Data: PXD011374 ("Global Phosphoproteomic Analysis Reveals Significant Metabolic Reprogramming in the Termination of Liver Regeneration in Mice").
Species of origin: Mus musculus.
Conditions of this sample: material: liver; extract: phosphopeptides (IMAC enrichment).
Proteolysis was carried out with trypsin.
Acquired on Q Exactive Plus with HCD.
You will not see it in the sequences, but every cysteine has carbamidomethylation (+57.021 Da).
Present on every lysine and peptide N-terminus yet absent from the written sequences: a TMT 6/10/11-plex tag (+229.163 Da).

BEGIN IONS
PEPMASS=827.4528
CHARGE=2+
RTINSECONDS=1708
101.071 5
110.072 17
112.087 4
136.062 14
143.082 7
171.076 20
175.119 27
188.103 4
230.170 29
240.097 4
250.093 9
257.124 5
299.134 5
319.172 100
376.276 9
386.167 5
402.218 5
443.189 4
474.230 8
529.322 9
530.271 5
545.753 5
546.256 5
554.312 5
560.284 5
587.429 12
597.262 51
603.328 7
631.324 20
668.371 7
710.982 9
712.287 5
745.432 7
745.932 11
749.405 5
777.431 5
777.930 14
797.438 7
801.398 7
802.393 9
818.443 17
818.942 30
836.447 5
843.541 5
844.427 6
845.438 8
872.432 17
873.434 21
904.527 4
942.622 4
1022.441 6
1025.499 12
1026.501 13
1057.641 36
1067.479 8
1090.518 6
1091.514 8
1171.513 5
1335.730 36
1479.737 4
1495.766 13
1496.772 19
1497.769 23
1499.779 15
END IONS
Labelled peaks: y1 +R at 175.119 | y3 +GS at 319.172 | y5 +YD at 597.262 | y5++ at 299.134 | y6 +D at 712.287 | y10 at 1067.479 | b1 +K at 587.429 | b4 +GQA at 843.541 | b5 +V at 942.622 | b6 +D at 1057.641 | b6++ at 529.322 | b8 +YD at 1335.730 | b8++ at 668.371 | parent-H2O++ at 818.443 | parent-NH3++ at 818.942 | internal GQA at 257.124 | immonium Q at 101.071 | immonium R-NH3 at 112.087 | intact tag at 230.170
Candidates, best first:
1) KGQAVDYDGSR [0.99]
Mass error: +1.4 ppm | Backbone bonds with an ion: 6 of 10 | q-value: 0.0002